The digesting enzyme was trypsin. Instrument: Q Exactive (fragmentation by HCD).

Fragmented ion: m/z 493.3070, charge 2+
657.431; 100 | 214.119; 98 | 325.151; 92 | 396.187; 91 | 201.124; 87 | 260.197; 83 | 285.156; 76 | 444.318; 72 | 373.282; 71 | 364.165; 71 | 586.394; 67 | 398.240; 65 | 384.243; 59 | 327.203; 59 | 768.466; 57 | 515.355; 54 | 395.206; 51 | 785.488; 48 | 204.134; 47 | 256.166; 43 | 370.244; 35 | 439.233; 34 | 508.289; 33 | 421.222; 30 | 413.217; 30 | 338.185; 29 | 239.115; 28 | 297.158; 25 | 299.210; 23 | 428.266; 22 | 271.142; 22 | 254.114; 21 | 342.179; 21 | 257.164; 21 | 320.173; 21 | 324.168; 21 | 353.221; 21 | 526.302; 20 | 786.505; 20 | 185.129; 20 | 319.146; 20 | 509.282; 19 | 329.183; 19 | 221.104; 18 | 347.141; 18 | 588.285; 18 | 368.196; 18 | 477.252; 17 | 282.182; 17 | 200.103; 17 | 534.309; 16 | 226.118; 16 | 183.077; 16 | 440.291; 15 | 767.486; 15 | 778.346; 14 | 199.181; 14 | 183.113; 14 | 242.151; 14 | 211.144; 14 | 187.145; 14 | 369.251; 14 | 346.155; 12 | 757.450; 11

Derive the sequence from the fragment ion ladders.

With m/z 493.3070 and charge 2+, the precursor has a neutral mass of 984.599 Da.

Starting from water plus a proton (19.018), the y series reads from the C-terminus:
y2 260.197: +241.179 = tentatively K + L/I, order unknown
y3 373.282: +113.085 = L/I
y4 444.318: +71.036 = A
y5 515.355: +71.037 = A
y6 586.394: +71.039 = A
y7 657.431: +71.037 = A
y8 785.488: +128.057 = Q
Beyond the last y ion, up to the whole peptide (MH+): 200.12 = tentatively L/I + S, or T + V, order unknown

b series read N-terminus first; origin at a proton (1.007):
b2 201.124: +200.117 = tentatively L/I + S, or T + V, order unknown
b3 329.183: +128.059 = Q

These singly charged ions give only part of the sequence: [gap 200.117]QAAAAL[gap 241.179]. Read L as L or I.

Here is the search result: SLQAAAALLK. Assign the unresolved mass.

- SL: calculated 200.116, observed 200.117
- LK: calculated 241.179, observed 241.179
Its calculated mass is 984.597 Da, and the precursor gives 984.599.

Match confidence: firm
What each peak is:
183.11: b2-H2O
201.12: b2
214.12: internal-AAA
256.17: internal-AAL
260.20: y2
271.14: internal-QAA
285.16: internal-AAAA
327.20: internal-AAAL
329.18: b3
342.18: internal-QAAA
369.25: internal-AALL
373.28: y3
444.32: y4
515.36: y5
586.39: y6
657.43: y7
768.47: y8-NH3
785.49: y8